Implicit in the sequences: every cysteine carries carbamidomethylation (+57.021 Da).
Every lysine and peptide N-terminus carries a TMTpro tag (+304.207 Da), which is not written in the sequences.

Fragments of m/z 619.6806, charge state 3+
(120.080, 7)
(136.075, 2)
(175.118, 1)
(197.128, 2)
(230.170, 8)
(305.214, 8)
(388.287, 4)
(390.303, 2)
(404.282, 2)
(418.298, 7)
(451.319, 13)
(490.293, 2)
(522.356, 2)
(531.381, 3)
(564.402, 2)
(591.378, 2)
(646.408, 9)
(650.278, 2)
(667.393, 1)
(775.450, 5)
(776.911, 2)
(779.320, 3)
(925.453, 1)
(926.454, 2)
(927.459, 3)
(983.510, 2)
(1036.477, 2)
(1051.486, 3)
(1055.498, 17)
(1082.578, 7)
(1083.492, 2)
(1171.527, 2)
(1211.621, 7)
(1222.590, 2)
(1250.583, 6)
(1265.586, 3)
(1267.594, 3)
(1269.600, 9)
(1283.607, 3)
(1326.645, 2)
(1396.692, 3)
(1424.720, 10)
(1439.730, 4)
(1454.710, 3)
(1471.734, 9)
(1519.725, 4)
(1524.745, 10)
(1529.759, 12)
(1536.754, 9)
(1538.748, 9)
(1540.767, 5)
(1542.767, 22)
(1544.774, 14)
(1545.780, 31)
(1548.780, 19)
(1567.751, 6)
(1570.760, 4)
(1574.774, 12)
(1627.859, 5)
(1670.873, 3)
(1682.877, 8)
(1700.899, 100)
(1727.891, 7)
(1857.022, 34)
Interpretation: LLDEVFFSEK, carrying a sodium ion in place of a proton (+21.982 Da) at an undetermined site - low, 40%; or other - low, 60%
Assigned peaks: immonium F (120.080); intact tag (305.214); a1 (390.303); b1 (418.298); y1 (451.319); b2 (531.381); b3 (646.408); b4 (775.450); y5 (983.510); y6 (1082.578); y7 (1211.621); y8 (1326.645); y9 (1439.730); precursor (1857.022)

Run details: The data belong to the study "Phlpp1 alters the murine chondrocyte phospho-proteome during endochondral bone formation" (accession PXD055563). Origin (species): Mus musculus. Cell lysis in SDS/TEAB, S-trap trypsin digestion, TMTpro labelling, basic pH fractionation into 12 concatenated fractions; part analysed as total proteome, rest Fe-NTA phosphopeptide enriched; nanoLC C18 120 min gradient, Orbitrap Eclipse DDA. Cleaved with trypsin.